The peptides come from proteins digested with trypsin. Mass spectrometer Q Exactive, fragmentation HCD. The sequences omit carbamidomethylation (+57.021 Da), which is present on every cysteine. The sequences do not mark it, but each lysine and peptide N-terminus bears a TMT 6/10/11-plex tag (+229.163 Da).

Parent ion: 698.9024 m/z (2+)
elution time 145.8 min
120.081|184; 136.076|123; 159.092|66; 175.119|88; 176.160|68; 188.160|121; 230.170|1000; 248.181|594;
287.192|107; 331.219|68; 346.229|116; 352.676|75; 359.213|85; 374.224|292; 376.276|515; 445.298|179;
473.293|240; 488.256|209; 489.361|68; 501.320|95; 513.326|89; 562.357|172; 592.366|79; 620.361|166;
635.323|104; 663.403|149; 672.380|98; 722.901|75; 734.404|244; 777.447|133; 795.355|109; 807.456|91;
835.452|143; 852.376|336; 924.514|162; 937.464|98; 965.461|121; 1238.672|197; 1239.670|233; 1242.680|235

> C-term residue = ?
Lysine, K.

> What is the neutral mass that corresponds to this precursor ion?
The expression (m/z − 1.00728) × 2 evaluates to 1395.790 Da.

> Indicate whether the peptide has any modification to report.
None.

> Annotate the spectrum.
376.276 is y1, 562.357 is y2, 663.403 is y3, 777.447 is y4, 924.514 is y5, 287.192 is b1, 374.224 is b2, 473.293 is b3, 620.361 is b4, 734.404 is b5, 835.452 is b6, 346.229 is a2, 445.298 is a3, 592.366 is a4, 807.456 is a6, 120.081 is F immonium, 159.092 is W immonium, 230.170 is cleaved tag

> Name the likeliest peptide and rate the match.
GSVFNTWK
Certainty: 99%
Close rivals: n/a

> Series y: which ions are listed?
y1, y2, y3, y4 and y5.

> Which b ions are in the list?
b1, b2, b3, b4, b5 and b6.

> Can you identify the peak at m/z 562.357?
m/z: 562.357 | Ion: y2 | Description: the last 2 residues (WK), charge 1+

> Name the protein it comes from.
Pleckstrin (PLEK, P08567), residues 15 to 22.